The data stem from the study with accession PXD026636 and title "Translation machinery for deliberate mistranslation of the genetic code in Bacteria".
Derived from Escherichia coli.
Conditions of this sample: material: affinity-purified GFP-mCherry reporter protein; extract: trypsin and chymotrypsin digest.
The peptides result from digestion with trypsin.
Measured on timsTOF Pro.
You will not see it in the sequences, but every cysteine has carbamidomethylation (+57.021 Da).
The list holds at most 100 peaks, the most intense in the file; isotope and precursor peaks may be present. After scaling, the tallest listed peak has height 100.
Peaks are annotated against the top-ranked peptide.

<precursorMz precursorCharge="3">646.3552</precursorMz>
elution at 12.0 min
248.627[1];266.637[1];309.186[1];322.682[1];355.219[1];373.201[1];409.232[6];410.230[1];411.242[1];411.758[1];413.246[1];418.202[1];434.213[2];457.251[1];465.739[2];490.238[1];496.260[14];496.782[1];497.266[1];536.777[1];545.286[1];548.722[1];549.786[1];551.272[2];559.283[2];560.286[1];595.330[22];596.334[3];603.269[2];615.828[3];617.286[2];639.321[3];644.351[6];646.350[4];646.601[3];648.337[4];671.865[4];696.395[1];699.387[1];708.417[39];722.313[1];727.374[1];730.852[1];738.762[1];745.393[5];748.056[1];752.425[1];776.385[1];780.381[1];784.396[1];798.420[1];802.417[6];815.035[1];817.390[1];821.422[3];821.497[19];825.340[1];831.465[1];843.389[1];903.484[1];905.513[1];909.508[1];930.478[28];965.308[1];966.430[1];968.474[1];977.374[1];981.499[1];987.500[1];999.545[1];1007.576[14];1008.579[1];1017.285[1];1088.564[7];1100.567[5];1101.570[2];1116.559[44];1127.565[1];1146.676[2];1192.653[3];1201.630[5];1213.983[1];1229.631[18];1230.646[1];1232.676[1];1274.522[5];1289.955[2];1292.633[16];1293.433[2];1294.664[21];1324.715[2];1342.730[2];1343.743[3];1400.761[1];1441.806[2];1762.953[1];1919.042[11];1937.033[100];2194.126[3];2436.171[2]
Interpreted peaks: 409.232 is y3 +PHR, 496.260 is y4 +S, 595.330 is y5 +V, 708.417 is y6 +L, 821.497 is y7 +I, 1007.576 is y8 +W, 1192.653 is y10 +GQ, 752.425 is y13^2 +PLT, 434.213 is b3 +RYN, 644.351 is b5 +PL, 322.682 is b5^2, 745.393 is b6 +T, 373.201 is b6^2, 802.417 is b7 +G, 930.478 is b8 +Q, 465.739 is b8^2, 1116.559 is b9 +W, 1229.631 is b10 +I, 1342.730 is b11 +L, 671.865 is b11^2, 1441.806 is b12 +V, 1762.953 is b15 +SPH, 727.374 is b6-H2O, 784.396 is b7-H2O, 549.786 is b9-H2O^2, 1324.715 is b11-H2O, 1088.564 is a9, 646.350 is precursor^3, 1937.033 is precursor, 497.266 is y4 13C, 596.334 is y5 13C, 1008.579 is y8 13C, 1343.743 is b11 13C
Assignment: RYNPLTGQWILVSPHR
Confidence in the match: very strong
Mods: none; Mass error: +0.3 ppm; Explained intensity: 73%; Bond coverage: 11 of 15; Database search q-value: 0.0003; Protein match: Galactose-1-phosphate uridylyltransferase (galT, P09148); Residues: 13-28; Protein's organism: Escherichia coli; Stretches of unproven order: R1-N3, P4-L5, P14-H15